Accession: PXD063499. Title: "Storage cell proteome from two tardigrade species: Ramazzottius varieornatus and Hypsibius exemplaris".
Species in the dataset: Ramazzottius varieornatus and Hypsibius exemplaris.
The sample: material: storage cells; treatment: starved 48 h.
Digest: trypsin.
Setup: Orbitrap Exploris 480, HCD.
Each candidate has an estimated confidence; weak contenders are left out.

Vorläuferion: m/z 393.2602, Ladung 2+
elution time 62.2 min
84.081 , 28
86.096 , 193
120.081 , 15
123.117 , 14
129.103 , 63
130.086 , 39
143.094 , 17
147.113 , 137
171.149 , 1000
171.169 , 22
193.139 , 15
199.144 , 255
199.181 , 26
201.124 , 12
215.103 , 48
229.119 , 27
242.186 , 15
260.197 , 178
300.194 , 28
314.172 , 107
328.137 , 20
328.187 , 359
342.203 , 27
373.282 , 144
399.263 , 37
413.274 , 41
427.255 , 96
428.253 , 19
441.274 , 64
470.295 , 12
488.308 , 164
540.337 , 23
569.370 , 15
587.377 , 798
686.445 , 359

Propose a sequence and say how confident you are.
VVVDLIK
How sure: 0.98

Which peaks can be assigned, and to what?
147.11 y(1); 260.20 y(2); 373.28 y(3); 488.31 y(4); 587.38 y(5); 686.45 y(6); 199.14 b(2); 129.10 y(1)-H2O; 130.09 y(1)-NH3; 242.19 y(2)-H2O; 470.30 y(4)-H2O; 569.37 y(5)-H2O; 171.15 a(2); 201.12 internal-DL-CO; 215.10 internal-VD; 229.12 internal-DL; 314.17 internal-VVD; 328.19 internal-VDL; 342.20 internal-DLI; 427.26 internal-VVDL; 441.27 internal-VDLI; 84.08 immonium K-NH3; 86.10 immonium L/I

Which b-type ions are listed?
b2.

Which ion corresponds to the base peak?
m/z 171.149, ion a(2), the first 2 residues (VV), charge 1+, minus CO.

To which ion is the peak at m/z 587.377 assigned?
The signal at m/z 587.377 is annotated y(5): the last 5 residues (VDLIK), charge 1+.